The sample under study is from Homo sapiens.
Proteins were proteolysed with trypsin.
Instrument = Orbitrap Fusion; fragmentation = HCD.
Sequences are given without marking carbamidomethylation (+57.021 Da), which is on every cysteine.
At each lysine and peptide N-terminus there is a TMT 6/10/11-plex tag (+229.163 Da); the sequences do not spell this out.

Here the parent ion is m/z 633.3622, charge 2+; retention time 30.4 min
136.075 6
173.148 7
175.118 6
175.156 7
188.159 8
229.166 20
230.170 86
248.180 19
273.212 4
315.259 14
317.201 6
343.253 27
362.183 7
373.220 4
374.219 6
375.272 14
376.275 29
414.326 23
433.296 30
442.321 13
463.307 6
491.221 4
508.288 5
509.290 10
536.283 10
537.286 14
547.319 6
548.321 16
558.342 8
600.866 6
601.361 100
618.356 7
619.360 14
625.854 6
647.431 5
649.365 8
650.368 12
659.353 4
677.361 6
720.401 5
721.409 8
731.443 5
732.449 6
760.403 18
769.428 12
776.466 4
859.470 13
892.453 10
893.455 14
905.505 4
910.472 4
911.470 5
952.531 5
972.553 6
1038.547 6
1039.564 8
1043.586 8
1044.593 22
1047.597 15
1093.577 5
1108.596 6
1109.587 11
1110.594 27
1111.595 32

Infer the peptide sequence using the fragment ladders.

Taking the precursor at m/z 633.3622 with its charge of 2+, we get a neutral mass of 1264.710 Da.

From a start of water plus a proton (19.018), the y ions read from the C-terminal end:
y1 376.275: +357.257 = K(+229.16)
y2 433.296: +57.021 = G
y3 548.321: +115.025 = D
y4 677.361: +129.040 = E
MH+ minus the last y ion: 588.36 = unidentified residues

b series, N-terminal end first, starting from the mass of a proton (1.007):
b1 343.253: +342.246 = L/I with the terminal +229.16
b2 442.321: +99.068 = V

Between the cleavages of b 442.321 and y 677.361, by the precursor mass: 147.04 = M(+15.99)

This spectrum was matched to LVM[Oxidation]EDGK, which has a computed mass of 1264.710 Da. Caveat: nothing in these steps tells L from I.

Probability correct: 99%
Annotation:
| m/z | ion |
|---|---|
| 601.361 | precursor-CH4SO++ |
| 230.170 | tag ion |
| 433.296 | y2+ |
| 376.275 | y1+ |
| 343.253 | b1+ |
| 414.326 | a2+ |
| 760.403 | y5-CH4SO+ |
| 548.321 | y3+ |
| 315.259 | a1+ |
| 859.470 | y6-CH4SO+ |
| 442.321 | b2+ |
| 769.428 | b5-CH4SO+ |
| 677.361 | y4+ |
| 659.353 | y4-H2O+ |